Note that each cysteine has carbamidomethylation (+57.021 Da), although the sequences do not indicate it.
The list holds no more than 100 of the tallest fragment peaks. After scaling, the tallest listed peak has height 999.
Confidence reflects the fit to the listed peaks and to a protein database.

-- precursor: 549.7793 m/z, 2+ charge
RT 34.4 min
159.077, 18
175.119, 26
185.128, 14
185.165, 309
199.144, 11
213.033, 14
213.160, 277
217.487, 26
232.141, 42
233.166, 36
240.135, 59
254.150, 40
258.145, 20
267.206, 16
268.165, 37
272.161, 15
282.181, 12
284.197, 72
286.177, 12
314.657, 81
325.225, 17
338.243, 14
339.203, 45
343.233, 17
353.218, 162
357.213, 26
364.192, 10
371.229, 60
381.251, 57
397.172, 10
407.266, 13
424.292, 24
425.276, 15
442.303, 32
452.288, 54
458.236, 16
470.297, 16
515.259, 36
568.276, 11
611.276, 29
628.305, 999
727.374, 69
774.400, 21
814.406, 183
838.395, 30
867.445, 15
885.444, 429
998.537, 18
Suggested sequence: LFSQETVM(ox)K
Probability: 0.60
Next best: AAAGLAEGGPER [0.05]
Matched peaks, taking the likeliest candidate: y7 838.395; y7-64 774.400; b4-18 458.236; a2 233.166

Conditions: Organism(s): Bos taurus. Conditions of this sample: material: testes parenchyma. Proteins were digested with trypsin. Spectra from Q Exactive, fragmentation method HCD.